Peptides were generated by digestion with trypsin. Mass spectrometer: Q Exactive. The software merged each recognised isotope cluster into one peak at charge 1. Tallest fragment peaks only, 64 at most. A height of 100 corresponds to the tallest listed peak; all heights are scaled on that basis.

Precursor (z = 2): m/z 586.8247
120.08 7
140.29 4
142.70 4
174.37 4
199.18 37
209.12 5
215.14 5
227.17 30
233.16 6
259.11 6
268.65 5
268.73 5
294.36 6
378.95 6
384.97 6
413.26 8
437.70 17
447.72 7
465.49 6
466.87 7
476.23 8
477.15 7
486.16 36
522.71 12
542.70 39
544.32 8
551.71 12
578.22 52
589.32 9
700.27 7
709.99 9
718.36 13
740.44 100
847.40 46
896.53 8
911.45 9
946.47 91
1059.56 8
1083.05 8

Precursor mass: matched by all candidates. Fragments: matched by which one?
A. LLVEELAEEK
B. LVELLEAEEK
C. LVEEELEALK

Option A: LLVEELAEEK.

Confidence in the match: 0.99
Peak identities: 946.47 -> y8; 847.40 -> y7; 199.18 -> a2; 227.17 -> b2; 718.36 -> y6; 589.32 -> y5; 1059.56 -> y9; 476.23 -> y4